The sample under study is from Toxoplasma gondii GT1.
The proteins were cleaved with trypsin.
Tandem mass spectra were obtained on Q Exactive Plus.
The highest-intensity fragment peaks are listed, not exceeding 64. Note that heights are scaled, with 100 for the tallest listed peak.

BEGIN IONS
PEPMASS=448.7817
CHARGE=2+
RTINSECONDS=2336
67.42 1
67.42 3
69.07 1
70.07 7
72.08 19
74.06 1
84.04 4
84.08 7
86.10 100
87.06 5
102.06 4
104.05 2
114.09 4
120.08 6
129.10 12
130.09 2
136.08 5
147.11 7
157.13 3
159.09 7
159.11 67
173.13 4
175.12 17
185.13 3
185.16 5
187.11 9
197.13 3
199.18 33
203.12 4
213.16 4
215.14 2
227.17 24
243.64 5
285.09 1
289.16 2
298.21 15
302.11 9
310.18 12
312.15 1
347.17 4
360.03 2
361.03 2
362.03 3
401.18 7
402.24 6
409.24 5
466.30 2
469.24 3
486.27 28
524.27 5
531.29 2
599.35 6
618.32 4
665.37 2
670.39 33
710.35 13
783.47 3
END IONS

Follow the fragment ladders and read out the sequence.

Precursor record: m/z 448.7817 | charge 2+ | neutral mass 895.549 Da.

The y series is read from the C-terminus and starts from water plus a proton (19.018):
y1 175.12: +156.10 = R
y ion 486.27: +311.15 = unidentified residues
y ion 599.35: +113.08 = L/I
y ion 670.39: +71.04 = A
y ion 783.47: +113.08 = L/I
How far from the last y ion to MH+? 113.09 = L/I

b series, read from the N-terminus, starting from a proton (1.007):
b2 227.17: +226.16 = maybe L/I + L/I
b3 298.21: +71.04 = A

Putting the steps together: LLAL[gap 311.15]R. This is not a full sequence. Mass does not tell L from I, so L stands for either.

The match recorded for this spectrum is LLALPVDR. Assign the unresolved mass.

PVD weighs 311.148, for the gap of 311.15.
Whole peptide: calculated 895.549 Da, measured 895.549.

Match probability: 0.98
Explained peaks: Imm-P at 70.07, Imm-V at 72.08, Imm-L/I at 86.10, internal-LA-28 at 157.13, y(1) at 175.12, internal-LA at 185.13, internal-PV at 197.13, a(2) at 199.18, b(2) at 227.17, y(4)^2+ at 243.64, b(3) at 298.21, internal-PVD at 312.15, y(4)-17 at 469.24, y(4) at 486.27, y(5) at 599.35, y(6) at 670.39, y(7) at 783.47